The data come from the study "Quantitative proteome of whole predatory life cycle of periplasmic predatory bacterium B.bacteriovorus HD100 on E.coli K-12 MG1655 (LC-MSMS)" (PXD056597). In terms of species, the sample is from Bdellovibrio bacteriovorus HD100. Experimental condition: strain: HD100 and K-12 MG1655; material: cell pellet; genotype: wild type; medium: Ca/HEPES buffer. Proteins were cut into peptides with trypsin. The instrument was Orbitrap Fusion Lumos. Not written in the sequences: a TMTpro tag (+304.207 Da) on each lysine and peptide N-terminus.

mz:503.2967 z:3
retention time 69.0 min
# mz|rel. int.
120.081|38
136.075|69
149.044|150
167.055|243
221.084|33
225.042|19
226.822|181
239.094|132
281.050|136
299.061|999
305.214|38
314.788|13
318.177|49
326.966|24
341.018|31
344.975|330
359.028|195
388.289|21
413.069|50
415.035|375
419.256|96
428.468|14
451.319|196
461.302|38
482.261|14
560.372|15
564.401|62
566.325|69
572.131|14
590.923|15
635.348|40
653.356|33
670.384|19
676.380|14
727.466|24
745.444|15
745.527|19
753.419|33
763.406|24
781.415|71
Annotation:
  451.32 y1
  564.40 y2
  727.47 y3
  419.26 b1
  566.33 b2
  653.36 b3
  781.42 b4
  635.35 b3-H2O
  763.41 b4-H2O
  753.42 a4
  120.08 Imm-F
  136.08 Imm-Y
  305.21 whole tag
Best candidate: NFSQYLK 99%
Chemical formula: C58[13C]14H112N12[15N]4O18 | Calculated monoisotopic mass: 1506.8692 Da | Share of listed intensity explained: 20% | From protein: OmpR/PhoB-type domain-containing protein (Bd3743, Q6MH20) | Neutral mass: 1506.868 Da